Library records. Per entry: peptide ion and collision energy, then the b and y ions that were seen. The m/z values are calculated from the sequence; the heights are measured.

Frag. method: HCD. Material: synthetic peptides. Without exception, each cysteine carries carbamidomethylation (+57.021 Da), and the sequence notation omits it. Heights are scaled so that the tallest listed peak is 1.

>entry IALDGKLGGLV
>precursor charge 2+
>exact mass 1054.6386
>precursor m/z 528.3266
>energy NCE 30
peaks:
118.0863 <0.180> <y1>,
185.1284 <1.000> <b2>,
231.1703 <0.030> <y2>,
298.2125 <0.080> <b3>,
413.2395 <0.070> <b4>,
436.2660 <0.120> <y9(2+)>,
458.2973 <0.030> <y5>,
586.3923 <0.030> <y6>,
598.3559 <0.050> <b6>,
643.4138 <0.380> <y7>,
711.4399 <0.010> <b7>,
758.4407 <0.700> <y8>,
825.4828 <0.130> <b9>,
871.5247 <0.890> <y9>,
938.5670 <0.060> <b10>,
942.5618 <0.450> <y10>
$$$$

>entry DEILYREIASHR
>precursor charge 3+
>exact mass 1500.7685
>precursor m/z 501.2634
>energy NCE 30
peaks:
175.1190 <0.070> <y1>,
235.6271 <0.010> <y4(2+)>,
245.0768 <0.410> <b2>,
358.1609 <0.080> <b3>,
399.2099 <0.050> <y3>,
434.7410 <0.060> <y7(2+)>,
460.2296 <0.010> <b7(2+)>,
470.2470 <0.140> <y4>,
471.2449 <0.040> <b4>,
516.2727 <0.470> <y8(2+)>,
516.7717 <0.260> <b8(2+)>,
572.8147 <1.000> <y9(2+)>,
583.3311 <0.020> <y5>,
629.3568 <0.890> <y10(2+)>,
693.8781 <0.020> <y11(2+)>,
712.3737 <0.040> <y6>,
919.4520 <0.040> <b7>
$$$$

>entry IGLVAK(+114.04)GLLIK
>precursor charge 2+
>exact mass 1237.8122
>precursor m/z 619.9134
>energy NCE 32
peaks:
147.1128 <0.230> <y1>,
171.1128 <0.220> <b2>,
260.1969 <0.140> <y2>,
284.1969 <0.550> <b3>,
373.2809 <0.110> <y3>,
383.2653 <0.070> <b4>,
393.2658 <0.020> <y6(2+)>,
428.7844 <0.090> <y7(2+)>,
454.3024 <0.030> <b5>,
478.3186 <0.230> <y8(2+)>,
486.3650 <0.040> <y4>,
534.8606 <0.130> <y9(2+)>,
543.3865 <0.370> <y5>,
563.3713 <0.160> <y10(2+)>,
696.4403 <0.120> <b6>,
753.4617 <0.030> <b7>,
785.5244 <0.340> <y6>,
856.5615 <1.000> <y7>,
866.5458 <0.080> <b8>,
955.6299 <0.470> <y8>,
979.6299 <0.100> <b9>,
1068.7140 <0.070> <y9>,
1092.7140 <0.040> <b10>,
1125.7354 <0.200> <y10>
$$$$

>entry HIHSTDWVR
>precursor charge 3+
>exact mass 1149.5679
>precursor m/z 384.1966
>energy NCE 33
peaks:
175.1190 <0.545> <y1>,
194.6082 <0.511> <b3(2+)>,
238.1242 <0.148> <b4(2+)>,
251.1503 <0.443> <b2>,
274.1874 <0.420> <y2>,
288.6481 <0.023> <b5(2+)>,
346.1616 <0.080> <b6(2+)>,
388.2092 <0.205> <b3>,
450.7198 <0.045> <y7(2+)>,
460.2667 <1.000> <y3>,
475.2412 <0.011> <b4>,
575.2936 <0.659> <y4>,
576.2889 <0.216> <b5>,
676.3413 <0.239> <y5>,
691.3158 <0.045> <b6>,
763.3734 <0.148> <y6>
$$$$

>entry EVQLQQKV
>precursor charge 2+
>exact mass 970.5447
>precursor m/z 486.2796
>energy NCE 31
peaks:
118.0863 <0.271> <y1>,
229.1183 <0.271> <b2>,
246.1812 <0.771> <y2>,
357.1768 <0.188> <b3>,
372.2242 <0.042> <y6(2+)>,
374.2398 <0.417> <y3>,
502.2984 <0.458> <y4>,
615.3824 <1.000> <y5>,
743.4410 <0.646> <y6>
$$$$

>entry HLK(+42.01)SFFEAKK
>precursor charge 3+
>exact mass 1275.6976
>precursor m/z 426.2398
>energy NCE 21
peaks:
147.1128 <0.100> <y1>,
173.6261 <0.040> <y3(2+)>,
211.1315 <0.050> <b3(2+)>,
238.1474 <0.060> <y4(2+)>,
251.1503 <0.110> <b2>,
254.6475 <0.150> <b4(2+)>,
275.2078 <0.070> <y2>,
311.6816 <0.420> <y5(2+)>,
328.1818 <0.090> <b5(2+)>,
346.2449 <0.330> <y3>,
385.2158 <0.140> <y6(2+)>,
401.7159 <0.050> <b6(2+)>,
421.2558 <0.160> <b3>,
428.7318 <0.020> <y7(2+)>,
466.2372 <0.020> <b7(2+)>,
475.2875 <0.890> <y4>,
508.2878 <0.720> <b4>,
513.7845 <0.130> <y8(2+)>,
570.3266 <0.160> <y9(2+)>,
622.3559 <1.000> <y5>,
655.3562 <0.880> <b5>,
769.4243 <0.080> <y6>,
802.4246 <0.140> <b6>,
856.4564 <0.040> <y7>,
931.4672 <0.050> <b7>,
1002.5043 <0.090> <b8>
$$$$

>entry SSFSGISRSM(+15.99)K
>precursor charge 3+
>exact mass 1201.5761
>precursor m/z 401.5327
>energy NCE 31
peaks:
147.1128 <0.120> <y1>,
175.0713 <0.400> <b2>,
294.1482 <0.020> <y2>,
312.6603 <0.050> <y5(2+)>,
322.1397 <0.010> <b3>,
369.2024 <0.100> <y6(2+)>,
381.1802 <0.040> <y3>,
397.7131 <0.380> <y7(2+)>,
441.2291 <1.000> <y8(2+)>,
514.7633 <0.380> <y9(2+)>,
537.2814 <0.060> <y4>,
558.2793 <0.090> <y10(2+)>,
624.3134 <0.510> <y5>,
737.3975 <0.120> <y6>,
794.4189 <0.470> <y7>,
881.4509 <0.440> <y8>
$$$$

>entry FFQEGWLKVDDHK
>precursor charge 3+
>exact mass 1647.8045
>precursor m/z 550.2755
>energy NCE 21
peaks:
147.1128 <0.020> <y1>,
284.1717 <0.140> <y2>,
295.1441 <0.220> <b2>,
399.1987 <0.020> <y3>,
423.2027 <0.040> <b3>,
549.2905 <0.070> <y9(2+)>,
552.2453 <0.030> <b4>,
613.2940 <0.030> <y5>,
613.8118 <0.190> <y10(2+)>,
625.8138 <0.010> <b10(2+)>,
677.8411 <1.000> <y11(2+)>,
683.3273 <0.110> <b11(2+)>,
751.3754 <0.290> <y12(2+)>,
908.4301 <0.010> <b7>
$$$$

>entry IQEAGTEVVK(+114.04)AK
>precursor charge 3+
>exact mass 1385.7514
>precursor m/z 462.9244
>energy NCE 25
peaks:
218.1499 <0.120> <y2>,
242.1499 <0.130> <b2>,
280.1818 <0.160> <y4(2+)>,
329.7159 <0.120> <y5(2+)>,
371.1925 <0.090> <b3>,
442.2296 <0.040> <b4>,
460.2878 <0.690> <y3>,
499.2511 <0.070> <b5>,
559.3562 <1.000> <y4>,
573.3117 <0.320> <y10(2+)>,
600.2988 <0.090> <b6>,
637.3409 <0.080> <y11(2+)>,
658.4246 <0.450> <y5>,
729.3414 <0.390> <b7>,
787.4672 <0.080> <y6>,
828.4098 <0.100> <b8>
$$$$

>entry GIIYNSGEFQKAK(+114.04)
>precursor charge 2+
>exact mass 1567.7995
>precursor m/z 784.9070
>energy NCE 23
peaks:
171.1128 <0.150> <b2>,
261.1557 <0.610> <y1>,
284.1969 <0.760> <b3>,
332.1928 <0.400> <y2>,
447.2602 <0.210> <b4>,
460.2878 <0.460> <y3>,
561.3031 <0.150> <b5>,
561.7805 <0.100> <y9(2+)>,
588.3464 <0.210> <y4>,
643.3122 <1.000> <y10(2+)>,
648.3351 <0.150> <b6>,
699.8542 <0.960> <y11(2+)>,
705.3566 <0.050> <b7>,
735.4148 <0.460> <y5>,
756.3963 <0.230> <y12(2+)>,
834.3992 <0.090> <b8>,
864.4574 <0.180> <y6>,
921.4789 <0.680> <y7>,
981.4677 <0.100> <b9>,
1008.5109 <0.830> <y8>,
1109.5262 <0.160> <b10>,
1122.5538 <0.960> <y9>,
1237.6212 <0.180> <b11>,
1285.6172 <0.680> <y10>,
1308.6583 <0.500> <b12>,
1398.7012 <0.090> <y11>
$$$$

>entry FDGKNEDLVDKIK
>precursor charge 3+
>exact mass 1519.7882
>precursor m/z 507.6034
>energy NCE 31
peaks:
147.1128 <0.340> <y1>,
260.1969 <0.230> <y2>,
263.1026 <0.420> <b2>,
301.6972 <0.160> <y5(2+)>,
320.1241 <0.050> <b3>,
358.2393 <0.110> <y6(2+)>,
388.2918 <0.270> <y3>,
403.6694 <0.050> <b7(2+)>,
415.7527 <0.050> <y7(2+)>,
503.3188 <0.990> <y4>,
562.2620 <0.090> <b5>,
601.3430 <0.380> <y10(2+)>,
602.3872 <0.920> <y5>,
629.8537 <1.000> <y11(2+)>,
687.3672 <1.000> <y12(2+)>,
715.4713 <0.220> <y6>,
806.3315 <0.290> <b7>,
830.4982 <0.260> <y7>,
919.4156 <0.230> <b8>,
959.5408 <0.340> <y8>
$$$$

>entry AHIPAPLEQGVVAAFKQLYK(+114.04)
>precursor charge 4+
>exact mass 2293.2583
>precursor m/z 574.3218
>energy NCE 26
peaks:
209.1033 <0.130> <b2>,
261.1557 <0.440> <y1>,
294.1686 <0.570> <b6(2+)>,
322.1874 <0.380> <b3>,
350.7107 <0.130> <b7(2+)>,
415.2320 <0.160> <b8(2+)>,
424.2191 <0.280> <y2>,
489.2769 <0.100> <y12(3+)>,
490.2773 <1.000> <b5>,
506.2847 <0.080> <y7(2+)>,
507.7720 <0.190> <b10(2+)>,
537.3031 <0.090> <y3>,
541.8033 <0.130> <y8(2+)>,
557.3062 <0.070> <b11(2+)>,
591.3375 <0.210> <y9(2+)>,
658.3667 <0.080> <y17(3+)>,
669.3824 <0.340> <y11(2+)>,
700.4141 <0.450> <b7>,
733.4117 <0.290> <y12(2+)>,
793.4567 <0.130> <y5>,
797.9330 <0.200> <y13(2+)>,
829.4567 <0.180> <b8>,
940.5251 <0.160> <y6>,
1011.5622 <0.220> <y7>,
1082.5994 <0.180> <y8>,
1181.6677 <0.140> <y9>
$$$$

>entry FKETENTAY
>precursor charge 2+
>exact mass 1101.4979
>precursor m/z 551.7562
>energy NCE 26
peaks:
182.0812 <1.000> <y1>,
253.1183 <0.260> <y2>,
276.1707 <0.080> <b2>,
354.1660 <0.020> <y3>,
375.1768 <0.030> <b6(2+)>,
405.2133 <0.030> <b3>,
425.7007 <0.230> <b7(2+)>,
461.2193 <0.080> <b8(2+)>,
468.2089 <0.020> <y4>,
506.2609 <0.040> <b4>,
597.2515 <0.020> <y5>,
635.3035 <0.100> <b5>,
749.3464 <0.120> <b6>,
827.3417 <0.020> <y7>,
850.3941 <0.360> <b7>,
921.4312 <0.670> <b8>,
955.4367 <0.030> <y8>
$$$$